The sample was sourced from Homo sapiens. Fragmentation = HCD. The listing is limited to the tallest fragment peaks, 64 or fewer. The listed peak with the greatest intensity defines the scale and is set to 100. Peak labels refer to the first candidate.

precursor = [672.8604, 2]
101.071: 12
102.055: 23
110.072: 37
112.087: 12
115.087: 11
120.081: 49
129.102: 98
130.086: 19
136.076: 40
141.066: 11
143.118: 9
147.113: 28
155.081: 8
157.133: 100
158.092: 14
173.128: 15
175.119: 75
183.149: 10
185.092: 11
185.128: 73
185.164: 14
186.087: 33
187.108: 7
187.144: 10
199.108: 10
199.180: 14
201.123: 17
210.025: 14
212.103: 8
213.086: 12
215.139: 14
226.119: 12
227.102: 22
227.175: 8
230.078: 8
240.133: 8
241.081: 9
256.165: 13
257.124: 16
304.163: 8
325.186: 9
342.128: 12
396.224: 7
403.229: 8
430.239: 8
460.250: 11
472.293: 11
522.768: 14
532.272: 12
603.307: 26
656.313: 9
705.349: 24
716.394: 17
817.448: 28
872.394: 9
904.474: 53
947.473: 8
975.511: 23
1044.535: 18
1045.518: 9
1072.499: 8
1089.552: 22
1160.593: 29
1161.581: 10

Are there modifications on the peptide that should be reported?
None to report.

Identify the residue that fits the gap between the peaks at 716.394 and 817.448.
The peaks are 101.054 apart, matching threonine (T) with residue mass 101.048.

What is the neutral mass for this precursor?
M = (m/z − 1.00728) × 2 = 1343.706 Da.

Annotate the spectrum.
a2 = 157.133 | y1 = 175.119 | b2 = 185.128 | y8 = 904.474 | y11 = 1160.593 | y7 = 817.448 | y5 = 603.307 | y9 = 975.511 | E immonium = 102.055 | y10 = 1089.552 | y6 = 716.394 | ANA internal = 257.124 | y1-NH3 = 158.092 | b3 = 256.165 | y4 = 532.272 | R-NH3 immonium = 112.087 | y3 = 403.229 | y2 = 304.163

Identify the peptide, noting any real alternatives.
AIANASTLAEVER (prob. 99%)

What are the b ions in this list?
b2 and b3.

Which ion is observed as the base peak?
At m/z 157.133: a2, corresponding to the first 2 residues (AI), charge 1+, minus CO.

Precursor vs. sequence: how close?
Error in ppm: +1.3 (calculated m/z 672.8595).